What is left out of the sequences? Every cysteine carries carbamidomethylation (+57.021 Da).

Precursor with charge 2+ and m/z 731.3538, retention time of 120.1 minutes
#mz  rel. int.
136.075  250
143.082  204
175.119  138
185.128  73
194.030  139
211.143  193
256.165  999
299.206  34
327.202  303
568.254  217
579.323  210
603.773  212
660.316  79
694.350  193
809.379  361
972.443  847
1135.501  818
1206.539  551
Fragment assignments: 136.075 [immonium Y] | 143.082 [b2] | 175.119 [y1] | 185.128 [internal AL] | 256.165 [b3] | 299.206 [a4] | 327.202 [b4] | 568.254 [y8^2+] | 579.323 [y4] | 603.773 [y9^2+] | 660.316 [y10^2+] | 694.350 [y5] | 809.379 [y6] | 972.443 [y7] | 1135.501 [y8] | 1206.539 [y9]
Putative IDs:
1. AALAYYDDFKER, secure
Modified residues: none; Formula: C67H96N16O21; Bonds covered: 8 of 11; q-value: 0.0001; Protein match: Uncharacterized protein (PP_5467, A0A140FW16); Residues: 36-47; Protein's organism: Pseudomonas putida; Precursor neutral mass: 1460.693 Da; Stretches of unproven order: F9-E11

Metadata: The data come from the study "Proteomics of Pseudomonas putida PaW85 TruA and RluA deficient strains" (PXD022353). Origin (species): Pseudomonas putida KT2440. The sample: strain: PaW85 (KT2440 isogenic); material: whole cells; genotype: truA deletion; medium: M9 glucose + casamino acids; time: mid-log phase. Cleaved with trypsin. Instrument for these spectra: LTQ Orbitrap XL.